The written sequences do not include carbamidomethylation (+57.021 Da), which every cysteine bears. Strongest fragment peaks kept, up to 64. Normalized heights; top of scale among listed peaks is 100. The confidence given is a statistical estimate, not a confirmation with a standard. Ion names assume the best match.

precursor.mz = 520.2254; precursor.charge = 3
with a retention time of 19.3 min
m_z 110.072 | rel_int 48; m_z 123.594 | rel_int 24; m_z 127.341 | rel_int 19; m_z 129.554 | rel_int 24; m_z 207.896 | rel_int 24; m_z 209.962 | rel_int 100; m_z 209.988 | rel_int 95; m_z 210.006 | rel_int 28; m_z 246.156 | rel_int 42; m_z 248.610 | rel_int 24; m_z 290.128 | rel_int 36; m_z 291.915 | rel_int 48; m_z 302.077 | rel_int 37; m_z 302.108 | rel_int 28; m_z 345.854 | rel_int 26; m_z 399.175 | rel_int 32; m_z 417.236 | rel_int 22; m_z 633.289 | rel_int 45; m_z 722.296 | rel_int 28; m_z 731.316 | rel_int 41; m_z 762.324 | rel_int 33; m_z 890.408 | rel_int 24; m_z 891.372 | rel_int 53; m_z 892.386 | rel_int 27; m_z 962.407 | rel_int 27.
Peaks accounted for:
891.372  y(7)
110.072  immonium H
633.289  y(5)
246.156  y(2)
731.316  y(13)^2+
290.128  b(6)-H2O^2+
762.324  y(6)
399.175  b(8)^2+
722.296  y(13)-H2O^2+
962.407  y(8)
248.610  b(5)^2+
First choice: PSSSHTAEEEEEAR - 0.99
Modified residues: none
Formula: C61H95N19O29
Mass error: +0.0 ppm
Explained intensity: 44%
Backbone bonds with an ion: 7 of 13
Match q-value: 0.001
Neutral mass: 1557.654 Da
Order not fixed by the main ion series: S2-H5, A13-R14

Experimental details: Source organism: Arabidopsis thaliana. Conditions of this sample: strain: Columbia-0; genotype: wild type. Cleavage enzyme: trypsin. The spectra come from Q Exactive HF, and fragmentation was by HCD.